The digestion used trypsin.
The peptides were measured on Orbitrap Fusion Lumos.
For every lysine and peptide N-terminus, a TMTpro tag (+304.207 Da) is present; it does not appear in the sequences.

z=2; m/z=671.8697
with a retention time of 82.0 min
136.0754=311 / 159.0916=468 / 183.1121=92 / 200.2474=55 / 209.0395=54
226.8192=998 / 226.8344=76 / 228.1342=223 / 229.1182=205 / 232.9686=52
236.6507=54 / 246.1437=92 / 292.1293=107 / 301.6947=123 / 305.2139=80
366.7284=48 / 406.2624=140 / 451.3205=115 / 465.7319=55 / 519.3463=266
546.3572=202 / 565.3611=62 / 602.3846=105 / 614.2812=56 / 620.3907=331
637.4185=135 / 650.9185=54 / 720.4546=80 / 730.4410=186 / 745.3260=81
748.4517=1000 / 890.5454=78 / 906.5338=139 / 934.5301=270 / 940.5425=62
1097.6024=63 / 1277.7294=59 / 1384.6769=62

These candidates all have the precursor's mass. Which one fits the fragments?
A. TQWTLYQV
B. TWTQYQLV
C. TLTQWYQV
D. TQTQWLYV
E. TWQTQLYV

The answer is C. Tally of matched b and y ions: 4 for A, 1 for B, 7 for C, 1 for D and 1 for E.

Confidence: very strong
Fragment matches:
y(2)	246.1437
b(1)	406.2624
b(2)	519.3463
b(3)	620.3907
b(4)	748.4517
b(5)	934.5301
b(6)	1097.6024
y(2)-H2O	228.1342
y(2)-NH3	229.1182
b(3)-H2O	602.3846
b(4)-H2O	730.4410
a(4)	720.4546
a(5)	906.5338
int(YQ)	292.1293
immonium Y	136.0754
immonium W	159.0916
tag ion	305.2139